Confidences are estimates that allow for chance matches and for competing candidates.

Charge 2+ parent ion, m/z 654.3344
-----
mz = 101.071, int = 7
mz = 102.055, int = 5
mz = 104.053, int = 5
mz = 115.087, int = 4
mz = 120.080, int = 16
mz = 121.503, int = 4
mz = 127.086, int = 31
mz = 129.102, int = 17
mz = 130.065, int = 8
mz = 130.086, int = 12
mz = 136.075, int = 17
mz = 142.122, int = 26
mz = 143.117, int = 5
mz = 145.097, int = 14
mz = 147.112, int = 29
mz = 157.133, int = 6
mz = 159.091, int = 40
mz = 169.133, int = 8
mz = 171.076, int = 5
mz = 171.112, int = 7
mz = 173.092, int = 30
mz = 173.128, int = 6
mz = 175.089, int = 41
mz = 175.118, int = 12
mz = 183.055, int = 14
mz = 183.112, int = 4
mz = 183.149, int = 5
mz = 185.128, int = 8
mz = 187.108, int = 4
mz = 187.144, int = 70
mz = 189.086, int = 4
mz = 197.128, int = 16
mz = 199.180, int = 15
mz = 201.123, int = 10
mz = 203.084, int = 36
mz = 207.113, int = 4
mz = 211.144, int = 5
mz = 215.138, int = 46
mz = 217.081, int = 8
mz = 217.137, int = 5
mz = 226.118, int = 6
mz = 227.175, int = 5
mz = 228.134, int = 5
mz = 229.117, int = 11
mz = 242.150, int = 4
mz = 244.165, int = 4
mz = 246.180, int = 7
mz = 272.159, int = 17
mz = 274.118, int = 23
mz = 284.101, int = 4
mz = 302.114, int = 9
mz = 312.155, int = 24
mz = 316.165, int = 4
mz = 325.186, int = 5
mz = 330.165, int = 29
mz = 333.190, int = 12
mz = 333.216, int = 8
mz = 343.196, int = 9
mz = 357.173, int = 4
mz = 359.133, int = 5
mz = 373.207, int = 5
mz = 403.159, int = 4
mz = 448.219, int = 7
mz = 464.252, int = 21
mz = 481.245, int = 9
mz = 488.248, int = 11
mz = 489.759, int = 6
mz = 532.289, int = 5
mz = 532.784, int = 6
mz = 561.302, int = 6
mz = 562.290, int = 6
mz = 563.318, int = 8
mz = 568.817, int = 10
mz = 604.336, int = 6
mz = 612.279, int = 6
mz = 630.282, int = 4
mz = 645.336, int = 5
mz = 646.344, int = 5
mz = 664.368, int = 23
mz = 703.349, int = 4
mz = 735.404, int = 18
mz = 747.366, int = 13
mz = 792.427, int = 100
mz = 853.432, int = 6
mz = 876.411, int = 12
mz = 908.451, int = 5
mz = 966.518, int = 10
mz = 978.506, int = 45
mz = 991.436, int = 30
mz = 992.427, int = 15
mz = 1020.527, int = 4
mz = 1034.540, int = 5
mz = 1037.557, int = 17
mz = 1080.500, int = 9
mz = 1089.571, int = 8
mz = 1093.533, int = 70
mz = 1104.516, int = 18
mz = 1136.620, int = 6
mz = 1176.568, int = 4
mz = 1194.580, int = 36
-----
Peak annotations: 147.112 y1 +K | 246.180 y2 +V | 333.216 y3 +S | 464.252 y4 +M | 563.318 y5 +V | 664.368 y6 +T | 735.404 y7 +A | 792.427 y8 +G | 978.506 y9 +W | 489.759 y9^2 | 1093.533 y10 +D | 1194.580 y11 +T | 215.138 b2 +IT | 330.165 b3 +D | 129.102 y1-H2O | 130.086 y1-NH3 | 481.245 y9-NH3^2 | 1176.568 y11-H2O | 197.128 b2-H2O | 312.155 b3-H2O | 187.144 a2 | 645.336 prec-H2O^2 | 145.097 AT-CO internal | 173.092 AT internal | 173.128 TV-CO internal | 183.112 TV-H2O internal | 187.108 SV internal | 189.086 TD-CO internal | 201.123 TV internal | 217.081 TD internal | 272.159 ATV internal | 274.118 DW-CO internal | 302.114 DW internal | 359.133 DWG internal | 403.159 TDW internal | 104.053 imm. M | 159.091 imm. W
Likeliest peptide: ITDWGATVMSVK
Est. probability: 99%
Mods: none
Calculated monoisotopic mass: 1306.6591 Da
Cleavages seen: 11 of 11
Observed mass: 1306.654 Da
Stretches of unproven order: none

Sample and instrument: The sample originates from Marchantia polymorpha. The sample: run type: fraction series; material: thallus with rhizoids; pooled conditions: Tak-1, Tak-2, Mpfer-1, Mpmri-1; extract: strong cation exchange fractionation; fraction: SCX fraction 6. The sample was digested using trypsin. Recorded with HCD fragmentation (instrument: Q Exactive Plus).